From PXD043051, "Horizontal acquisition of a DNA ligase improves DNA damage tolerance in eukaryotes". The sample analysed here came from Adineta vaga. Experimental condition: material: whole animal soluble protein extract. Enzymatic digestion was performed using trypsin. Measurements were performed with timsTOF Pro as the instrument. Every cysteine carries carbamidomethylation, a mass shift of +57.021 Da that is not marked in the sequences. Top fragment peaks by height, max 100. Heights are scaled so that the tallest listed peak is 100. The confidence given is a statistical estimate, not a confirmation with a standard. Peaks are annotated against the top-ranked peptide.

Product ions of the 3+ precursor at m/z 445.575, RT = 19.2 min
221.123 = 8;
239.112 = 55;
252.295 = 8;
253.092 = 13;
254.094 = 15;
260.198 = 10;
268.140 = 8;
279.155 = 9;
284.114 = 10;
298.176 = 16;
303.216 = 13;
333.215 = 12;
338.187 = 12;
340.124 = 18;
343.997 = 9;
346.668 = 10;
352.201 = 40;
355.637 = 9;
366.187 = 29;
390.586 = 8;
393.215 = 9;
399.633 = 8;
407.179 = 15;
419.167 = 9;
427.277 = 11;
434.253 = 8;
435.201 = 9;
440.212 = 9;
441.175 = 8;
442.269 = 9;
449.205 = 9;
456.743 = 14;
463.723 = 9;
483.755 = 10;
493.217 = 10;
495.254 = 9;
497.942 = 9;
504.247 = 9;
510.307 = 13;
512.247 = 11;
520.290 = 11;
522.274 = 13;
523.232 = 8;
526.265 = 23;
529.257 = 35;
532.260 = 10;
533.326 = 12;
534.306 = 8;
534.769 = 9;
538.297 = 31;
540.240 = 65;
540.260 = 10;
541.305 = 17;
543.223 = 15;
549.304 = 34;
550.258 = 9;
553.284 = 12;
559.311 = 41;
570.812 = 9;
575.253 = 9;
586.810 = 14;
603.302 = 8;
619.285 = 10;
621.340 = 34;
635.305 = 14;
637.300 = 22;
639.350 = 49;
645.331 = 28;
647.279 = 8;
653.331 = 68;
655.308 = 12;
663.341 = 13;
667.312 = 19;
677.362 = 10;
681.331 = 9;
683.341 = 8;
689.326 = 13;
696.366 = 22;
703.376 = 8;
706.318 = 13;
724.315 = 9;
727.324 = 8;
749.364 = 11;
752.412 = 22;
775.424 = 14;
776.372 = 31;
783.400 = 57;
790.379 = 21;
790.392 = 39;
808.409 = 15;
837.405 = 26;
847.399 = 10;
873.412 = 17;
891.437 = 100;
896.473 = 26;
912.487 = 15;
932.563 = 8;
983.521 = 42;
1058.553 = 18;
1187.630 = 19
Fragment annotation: 260.198 = y(2), 559.311 = y(5), 696.366 = y(6), 783.400 = y(7), 896.473 = y(8), 983.521 = y(9), 239.112 = b(2), 352.201 = b(3), 639.350 = b(6), 891.437 = b(8), 541.305 = y(5)-H2O, 483.755 = y(9)-NH3²⁺, 534.306 = b(5)-H2O, 621.340 = b(6)-H2O, 873.412 = b(8)-H2O, 529.257 = b(10)-H2O²⁺, 298.176 = PSL internal
Putative peptide: THLSLSHDPSLK - 99%
Modified residues: none; Chemical formula: C58H95N17O19; Calculated monoisotopic mass: 1333.6990 Da; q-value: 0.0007; Precursor neutral mass: 1333.703 Da; Order not shown by the fragments: T1-H2, P9-S10, L11-K12